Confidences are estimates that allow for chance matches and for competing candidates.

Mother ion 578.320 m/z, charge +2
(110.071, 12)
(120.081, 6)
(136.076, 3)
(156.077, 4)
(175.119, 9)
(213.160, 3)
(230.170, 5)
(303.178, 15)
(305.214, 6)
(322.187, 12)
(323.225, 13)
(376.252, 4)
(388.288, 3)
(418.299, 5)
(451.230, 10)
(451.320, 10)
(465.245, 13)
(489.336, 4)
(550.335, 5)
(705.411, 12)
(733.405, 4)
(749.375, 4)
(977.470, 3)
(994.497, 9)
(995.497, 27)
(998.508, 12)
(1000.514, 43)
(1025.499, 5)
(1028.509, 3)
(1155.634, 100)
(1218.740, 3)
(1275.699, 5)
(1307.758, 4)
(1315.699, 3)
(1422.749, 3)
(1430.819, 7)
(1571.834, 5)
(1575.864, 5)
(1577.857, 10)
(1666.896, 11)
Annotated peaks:
- y1 +R, 175.119
- y2 +F, 322.187
- y3 +E, 451.230
- b1 +[TMTpro]-A, 376.252
- b2 +L, 489.336
- b4 +TD, 705.411
- precursor, 1155.634
- imm(F), 120.081
- intact tag, 305.214
Potential peptides:
#1 [TMTpro]-ALTDEFR (confidence 0.90)
Chemical formula: C45[13C]7H83N11[15N]2O16; Calculated mass: 1154.6256 Da; Share of listed intensity explained: 39%; Backbone bonds with an ion: 5 of 6; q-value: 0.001; Protein match: Acyl-CoA (8-3)-desaturase (Fads1, Q920R3); Neutral mass: 1154.625 Da

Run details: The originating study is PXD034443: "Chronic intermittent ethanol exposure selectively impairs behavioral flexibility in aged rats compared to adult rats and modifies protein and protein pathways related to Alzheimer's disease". The sample was sourced from Rattus norvegicus. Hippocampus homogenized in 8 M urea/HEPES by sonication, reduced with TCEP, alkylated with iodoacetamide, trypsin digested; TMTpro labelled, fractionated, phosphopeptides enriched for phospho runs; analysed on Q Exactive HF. Recorded for this sample: material: hippocampus; time: young adult (8 weeks old at start); tmt mix: ethanol gavage and water gavage rats; fraction: 19. The protease here was trypsin. Which instrument? Q Exactive HF.